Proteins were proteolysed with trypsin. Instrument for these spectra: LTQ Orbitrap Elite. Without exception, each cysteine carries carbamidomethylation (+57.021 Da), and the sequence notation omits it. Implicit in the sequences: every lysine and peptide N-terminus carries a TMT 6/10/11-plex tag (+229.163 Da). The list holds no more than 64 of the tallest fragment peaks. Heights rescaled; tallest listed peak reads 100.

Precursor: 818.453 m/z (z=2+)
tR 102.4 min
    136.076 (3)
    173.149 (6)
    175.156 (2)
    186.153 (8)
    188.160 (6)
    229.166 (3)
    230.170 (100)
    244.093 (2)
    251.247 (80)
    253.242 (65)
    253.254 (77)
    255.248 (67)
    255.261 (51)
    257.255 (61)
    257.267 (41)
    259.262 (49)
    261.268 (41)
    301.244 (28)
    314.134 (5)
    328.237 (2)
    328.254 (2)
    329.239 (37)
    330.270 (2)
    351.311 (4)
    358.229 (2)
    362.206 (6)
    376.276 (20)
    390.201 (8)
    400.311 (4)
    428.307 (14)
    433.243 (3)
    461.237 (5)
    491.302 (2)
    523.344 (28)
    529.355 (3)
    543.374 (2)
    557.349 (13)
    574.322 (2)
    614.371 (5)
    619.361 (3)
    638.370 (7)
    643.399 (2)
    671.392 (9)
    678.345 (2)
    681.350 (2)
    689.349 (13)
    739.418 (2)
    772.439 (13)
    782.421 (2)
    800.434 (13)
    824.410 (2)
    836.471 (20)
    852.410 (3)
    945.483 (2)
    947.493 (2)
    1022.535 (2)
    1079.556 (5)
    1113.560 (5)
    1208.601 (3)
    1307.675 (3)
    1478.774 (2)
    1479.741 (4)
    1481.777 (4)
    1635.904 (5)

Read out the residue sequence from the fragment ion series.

For precursor m/z 818.453 and charge 2+: neutral mass 1634.891 Da.

From a start of water plus a proton (19.018), the y ions read from the C-terminal end:
y1 376.276: +357.258 = K(+229.16)
y2 523.344: +147.068 = F
y3 638.370: +115.026 = D
y4 739.418: +101.048 = T
y5 836.471: +97.053 = P
y? 1022.535: +186.064 = a gap consistent with W, or A + D, or E + G
y? 1079.556: +57.021 = G
y? 1208.601: +129.045 = E
y? 1307.675: +99.074 = V
Final y -> MH+: 328.22 = V with the terminal +229.16

b ladder as read from the N-terminus, with a proton (1.007) as the base:
b1 329.239: +328.232 = V with the terminal +229.16
b2 428.307: +99.068 = V
b3 557.349: +129.042 = E
b4 614.371: +57.022 = G
b5 671.392: +57.021 = G
b6 800.434: +129.042 = E
b? 1113.560: +313.126 = an unassigned stretch
How far from the last b ion to MH+ minus water? 504.33 = a gap consistent with F + K(+229.16)

Sequence matched: VVEGGEPTDFK (theoretical mass 1634.892 Da).

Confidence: 99%
Fragment annotation: [(230.170, "whole tag"), (244.093, "int(EGG)"), (301.244, "a1+"), (314.134, "int(PTD)"), (329.239, "b1+"), (376.276, "y1+"), (400.311, "a2+"), (428.307, "b2+"), (523.344, "y2+"), (529.355, "a3+"), (557.349, "b3+"), (614.371, "b4+"), (638.370, "y3+"), (643.399, "a5+"), (671.392, "b5+"), (739.418, "y4+"), (772.439, "a6+"), (782.421, "b6-H2O+"), (800.434, "b6+"), (836.471, "y5+"), (1022.535, "y7+"), (1079.556, "y8+"), (1113.560, "b9+"), (1208.601, "y9+"), (1307.675, "y10+"), (1635.904, "p+")]